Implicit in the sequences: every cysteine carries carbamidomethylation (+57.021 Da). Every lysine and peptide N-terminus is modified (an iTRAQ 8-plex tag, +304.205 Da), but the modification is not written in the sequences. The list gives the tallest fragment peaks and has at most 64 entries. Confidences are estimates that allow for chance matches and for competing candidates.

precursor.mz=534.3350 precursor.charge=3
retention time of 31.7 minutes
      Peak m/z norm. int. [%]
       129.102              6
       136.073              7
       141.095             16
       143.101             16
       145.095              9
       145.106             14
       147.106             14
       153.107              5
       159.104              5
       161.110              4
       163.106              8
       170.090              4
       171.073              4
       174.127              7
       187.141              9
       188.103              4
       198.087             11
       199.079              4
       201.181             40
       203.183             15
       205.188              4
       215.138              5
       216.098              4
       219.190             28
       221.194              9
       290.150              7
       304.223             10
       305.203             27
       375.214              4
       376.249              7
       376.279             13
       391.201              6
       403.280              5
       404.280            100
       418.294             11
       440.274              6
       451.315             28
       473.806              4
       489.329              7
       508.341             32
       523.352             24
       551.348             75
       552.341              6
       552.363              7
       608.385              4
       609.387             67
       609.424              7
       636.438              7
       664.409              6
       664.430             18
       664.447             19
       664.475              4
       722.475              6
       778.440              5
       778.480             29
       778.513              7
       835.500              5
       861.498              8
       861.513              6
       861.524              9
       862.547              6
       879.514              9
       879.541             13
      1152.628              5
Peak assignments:
451.32 y1 +K
508.34 y2 +G
609.39 y3 +T
305.20 y3²⁺
722.48 y4 +I
404.28 b1 +V
551.35 b2 +F
664.43 b3 +L
778.48 b4 +N
879.51 b5 +T
861.51 b5-H2O
376.28 a1
523.35 a2
636.44 a3
188.10 NT-CO internal
198.09 NT-H2O internal
215.14 TI internal
216.10 NT internal
Proposed peptides:
#1 VFLNTITGK | 0.99
Formula: C60[13C]14H125N17[15N]2O19 | Bond coverage: 8 of 8 | Measured neutral mass: 1599.983 Da | Residues whose order the peaks leave open: none

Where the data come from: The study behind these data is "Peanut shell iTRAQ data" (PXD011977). This sample is of Arachis hypogaea origin. The sample: run type: fraction series; material: shell; extract: high-pH reversed-phase peptide fraction; itraq channels: mixed treatment conditions. The digest was prepared with trypsin. The instrument in this experiment was TripleTOF 5600.